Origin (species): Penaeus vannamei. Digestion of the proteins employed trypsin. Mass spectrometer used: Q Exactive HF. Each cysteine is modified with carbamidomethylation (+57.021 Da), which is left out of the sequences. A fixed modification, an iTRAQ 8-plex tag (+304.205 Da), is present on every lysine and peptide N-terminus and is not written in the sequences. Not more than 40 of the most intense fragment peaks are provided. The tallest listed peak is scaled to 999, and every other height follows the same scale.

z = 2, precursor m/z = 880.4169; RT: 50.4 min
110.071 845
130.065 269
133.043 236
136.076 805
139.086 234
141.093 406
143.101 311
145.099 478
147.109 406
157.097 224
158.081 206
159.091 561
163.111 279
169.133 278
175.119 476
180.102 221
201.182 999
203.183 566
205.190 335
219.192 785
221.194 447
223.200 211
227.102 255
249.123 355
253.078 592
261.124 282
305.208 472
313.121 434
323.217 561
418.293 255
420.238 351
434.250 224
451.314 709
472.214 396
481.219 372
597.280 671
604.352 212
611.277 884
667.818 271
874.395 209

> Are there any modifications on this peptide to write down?
Yes, record oxidation on M11.

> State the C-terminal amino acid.
F = phenylalanine.

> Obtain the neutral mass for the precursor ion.
1758.819 Da; that is (m/z − 1.00728) times 2.

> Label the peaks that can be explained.
| m/z | ion |
|---|---|
| 313.121 | y2 +M(+15.99)F |
| 420.238 | b1 +D |
| 874.395 | b5 |
| 481.219 | b6++ +S |
| 611.277 | b8++ +PY |
| 667.818 | b9++ +L |
| 249.123 | y2-CH4SO |
| 472.214 | b6-H2O++ |
| 110.071 | immonium H |
| 136.076 | immonium Y |

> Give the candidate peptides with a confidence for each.
DMHGESPYLIM(+15.99)F
Estimated probability: 0.99
Close rivals: -